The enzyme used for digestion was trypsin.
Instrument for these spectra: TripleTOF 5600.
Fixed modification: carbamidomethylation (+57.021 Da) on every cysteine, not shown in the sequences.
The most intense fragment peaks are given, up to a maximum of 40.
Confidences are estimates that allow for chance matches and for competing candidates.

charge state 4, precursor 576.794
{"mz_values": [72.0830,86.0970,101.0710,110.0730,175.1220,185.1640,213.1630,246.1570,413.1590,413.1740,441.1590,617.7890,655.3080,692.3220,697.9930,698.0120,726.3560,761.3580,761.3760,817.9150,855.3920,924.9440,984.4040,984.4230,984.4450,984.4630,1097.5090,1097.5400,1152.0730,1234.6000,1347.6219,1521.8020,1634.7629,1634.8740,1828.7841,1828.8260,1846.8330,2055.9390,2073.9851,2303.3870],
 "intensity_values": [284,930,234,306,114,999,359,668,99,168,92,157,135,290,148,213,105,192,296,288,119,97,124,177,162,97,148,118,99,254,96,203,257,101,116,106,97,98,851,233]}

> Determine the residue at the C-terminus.
R = arginine.

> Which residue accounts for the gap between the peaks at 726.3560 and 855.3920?
gap=129.0360; residue=glutamate (E); residue mass=129.0426

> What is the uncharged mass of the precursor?
2303.147 Da, calculated as (m/z − 1.00728) × 4.

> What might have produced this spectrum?
LVQDDVLSSIHIEEHEVDAR
Conf.: 0.99
Could also be: none close

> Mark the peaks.
72.0830: immonium V, 86.0970: immonium L/I, 101.0710: immonium Q, 110.0730: immonium H, 175.1220: y1, 185.1640: a2, 213.1630: b2, 246.1570: y2, 617.7890: y10++, 655.3080: y17+++, 698.0120: y18+++, 726.3560: y6, 761.3760: y13++, 817.9150: y14++, 855.3920: y7, 924.9440: y16++, 984.4450: y8, 1097.5090: y9, 1234.6000: y10, 2073.9851: y18-H2O

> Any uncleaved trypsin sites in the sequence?
None.

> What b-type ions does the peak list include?
b2.

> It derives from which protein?
DNA-directed RNA polymerase subunit beta (rpoB, A0A423V2N4), residues 727 to 746.

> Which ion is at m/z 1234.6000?
The signal at m/z 1234.6000 is annotated y10: the last 10 residues (HIEEHEVDAR), charge 1+.